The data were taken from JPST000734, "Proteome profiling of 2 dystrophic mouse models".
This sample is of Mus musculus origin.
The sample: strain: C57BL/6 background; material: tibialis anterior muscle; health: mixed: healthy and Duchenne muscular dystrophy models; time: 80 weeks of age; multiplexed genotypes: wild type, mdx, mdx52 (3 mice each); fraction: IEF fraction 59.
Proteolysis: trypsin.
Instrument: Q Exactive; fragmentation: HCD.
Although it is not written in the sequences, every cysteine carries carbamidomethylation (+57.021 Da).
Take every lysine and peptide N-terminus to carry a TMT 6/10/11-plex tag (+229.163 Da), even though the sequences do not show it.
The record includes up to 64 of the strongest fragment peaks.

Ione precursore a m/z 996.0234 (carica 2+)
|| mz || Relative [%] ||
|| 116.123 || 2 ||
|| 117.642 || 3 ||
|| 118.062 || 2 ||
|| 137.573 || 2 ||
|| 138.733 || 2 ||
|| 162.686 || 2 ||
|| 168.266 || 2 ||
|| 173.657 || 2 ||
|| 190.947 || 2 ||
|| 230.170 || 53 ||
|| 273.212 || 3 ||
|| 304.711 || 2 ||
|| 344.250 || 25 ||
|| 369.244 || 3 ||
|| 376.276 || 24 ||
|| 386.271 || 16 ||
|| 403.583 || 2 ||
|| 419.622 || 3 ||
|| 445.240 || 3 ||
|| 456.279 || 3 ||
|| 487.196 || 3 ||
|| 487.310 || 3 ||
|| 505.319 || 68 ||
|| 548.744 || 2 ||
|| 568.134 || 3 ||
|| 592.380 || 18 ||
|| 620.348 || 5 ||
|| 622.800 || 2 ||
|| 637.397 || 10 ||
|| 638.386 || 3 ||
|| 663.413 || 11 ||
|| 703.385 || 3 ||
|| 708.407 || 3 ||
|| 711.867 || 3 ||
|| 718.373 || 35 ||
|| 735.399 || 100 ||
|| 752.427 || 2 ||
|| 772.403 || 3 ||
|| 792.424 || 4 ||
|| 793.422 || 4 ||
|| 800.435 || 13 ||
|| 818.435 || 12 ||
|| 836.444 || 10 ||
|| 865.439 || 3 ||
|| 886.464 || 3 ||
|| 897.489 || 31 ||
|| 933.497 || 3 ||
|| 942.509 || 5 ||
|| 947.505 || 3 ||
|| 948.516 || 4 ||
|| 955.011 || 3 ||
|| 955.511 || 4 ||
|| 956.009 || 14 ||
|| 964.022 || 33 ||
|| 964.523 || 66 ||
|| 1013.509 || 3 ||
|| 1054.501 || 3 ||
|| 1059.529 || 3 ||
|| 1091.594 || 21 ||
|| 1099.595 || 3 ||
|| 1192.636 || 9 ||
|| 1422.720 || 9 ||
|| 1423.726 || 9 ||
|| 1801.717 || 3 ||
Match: RSFDTPPPPM[Oxidation]DEK (prob. 99%)
PTMs: oxidation on M10; Elemental formula: C82[13C]8H141N19[15N]2O27S; Share of listed intensity explained: 76%; Backbone bonds with an ion: 7 of 12; Measured neutral mass: 1990.032 Da; Residues whose order the peaks leave open: S2-D4, P7-M10
Fragment matches: 735.399 -> b4 | 505.319 -> y2 | 964.523 -> precursor-CH4SO^2+i | 230.170 -> cleaved tag | 718.373 -> b4-NH3 | 964.022 -> precursor-CH4SO^2 | 897.489 -> y6-CH4SO | 376.276 -> y1 | 1091.594 -> y8-CH4SO | 592.380 -> a3 | 386.271 -> b1 | 800.435 -> y5-CH4SO | 818.435 -> b5-H2O | 836.444 -> b5 | 1423.726 -> b11-CH4SO+i | 1422.720 -> b11-CH4SO | 1192.636 -> y9-CH4SO | 620.348 -> y3 | 703.385 -> y4-CH4SO | 456.279 -> b2-NH3 | 487.310 -> y2-H2O | 933.497 -> b6